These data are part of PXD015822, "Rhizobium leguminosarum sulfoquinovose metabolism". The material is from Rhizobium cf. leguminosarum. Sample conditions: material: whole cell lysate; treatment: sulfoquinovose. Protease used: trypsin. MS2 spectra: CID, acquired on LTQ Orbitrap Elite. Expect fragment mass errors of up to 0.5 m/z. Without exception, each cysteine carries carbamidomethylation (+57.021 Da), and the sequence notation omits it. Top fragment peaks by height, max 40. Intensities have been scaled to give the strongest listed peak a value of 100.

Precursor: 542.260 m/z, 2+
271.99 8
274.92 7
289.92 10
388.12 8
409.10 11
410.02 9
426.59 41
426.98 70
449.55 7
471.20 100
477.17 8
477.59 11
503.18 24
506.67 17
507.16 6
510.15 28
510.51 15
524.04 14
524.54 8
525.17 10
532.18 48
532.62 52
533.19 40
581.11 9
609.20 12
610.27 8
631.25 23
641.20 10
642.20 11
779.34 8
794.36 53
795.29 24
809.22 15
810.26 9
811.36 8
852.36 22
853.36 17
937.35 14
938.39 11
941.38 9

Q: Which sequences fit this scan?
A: AAM[+15.9949]YQDIQK 99%

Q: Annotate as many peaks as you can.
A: 471.20: y7++ | 794.36: y6 | 503.18: y4 | 795.29: y6 iso1 | 631.25: y5 | 506.67: y8++ | 809.22: b7 | 937.35: b8 | 289.92: b3 | 810.26: b7 iso1 | 941.38: y7 | 581.11: b5 | 388.12: y3 | 271.99: b3-H2O | 274.92: y2

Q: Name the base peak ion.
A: The identity of the m/z 471.20 peak is y7++: the last 7 residues (MYQDIQK), charge 2+.

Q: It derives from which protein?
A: Extracellular solute-binding protein (DLJ82_2899, A0A2Z4YGS2, Rhizobium leguminosarum), residues 495 to 503; the same sequence is also encoded elsewhere (other genes: 4).

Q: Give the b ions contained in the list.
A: b3, b5, b7 and b8.